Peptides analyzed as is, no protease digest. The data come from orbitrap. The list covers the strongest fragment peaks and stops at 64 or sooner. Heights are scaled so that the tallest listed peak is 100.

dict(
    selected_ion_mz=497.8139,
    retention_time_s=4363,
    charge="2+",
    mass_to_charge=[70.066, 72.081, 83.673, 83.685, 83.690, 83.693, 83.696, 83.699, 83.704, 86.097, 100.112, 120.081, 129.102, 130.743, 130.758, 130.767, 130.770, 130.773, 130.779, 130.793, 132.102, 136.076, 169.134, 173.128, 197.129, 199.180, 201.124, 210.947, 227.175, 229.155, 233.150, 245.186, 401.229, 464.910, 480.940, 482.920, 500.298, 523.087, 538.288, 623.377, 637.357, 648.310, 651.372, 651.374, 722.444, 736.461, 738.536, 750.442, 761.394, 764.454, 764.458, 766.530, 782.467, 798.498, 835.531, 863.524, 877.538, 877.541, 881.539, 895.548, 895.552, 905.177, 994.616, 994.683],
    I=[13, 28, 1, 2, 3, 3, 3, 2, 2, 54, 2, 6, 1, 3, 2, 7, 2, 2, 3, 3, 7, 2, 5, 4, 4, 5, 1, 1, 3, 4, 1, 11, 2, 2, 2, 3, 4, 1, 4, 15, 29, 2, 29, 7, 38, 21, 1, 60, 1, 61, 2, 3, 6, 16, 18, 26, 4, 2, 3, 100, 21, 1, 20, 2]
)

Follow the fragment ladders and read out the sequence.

The precursor at m/z 497.8139 with charge 2+ has a neutral mass of 993.613 Da.

For the y series, read from the C-terminus and start from water plus a proton (19.018):
y1 132.102: +113.084 = L/I
y2 245.186: +113.084 = L/I
y ion 798.498: +553.312 = an unassigned stretch
y ion 895.552: +97.054 = P
The whole peptide (MH+) lies 99.07 above the last y ion, matching V

b series, read from the N-terminus, starting from a proton (1.007):
b2 197.129: +196.122 = a gap, perhaps P + V
b4 500.298: +303.169 = a gap, perhaps F + R
b5 637.357: +137.059 = H
b6 750.442: +113.085 = L/I
b7 863.524: +113.082 = L/I
Between the last b ion and the whole peptide (MH+ - H2O): 113.09 = L/I

What the steps support is VP[303.169]HLLL; they leave the rest open. L is written for L/I.

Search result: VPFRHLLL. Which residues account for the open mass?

303.169: FR, 303.170 by calculation
Its calculated mass is 993.612 Da, and the precursor gives 993.613.

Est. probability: 99%
Ion assignments:
132.10 y1+
245.19 y2+
798.50 y6+
895.55 y7+
197.13 b2+
500.30 b4+
637.36 b5+
750.44 b6+
863.52 b7+
227.18 y2-H2O+
169.13 a2+
722.44 a6+
835.53 a7+
994.62 prec+
401.23 internal PFR
538.29 internal PFRH
651.37 internal PFRHL
764.46 internal PFRHLL
70.07 imm P
72.08 imm V
86.10 imm L/I
120.08 imm F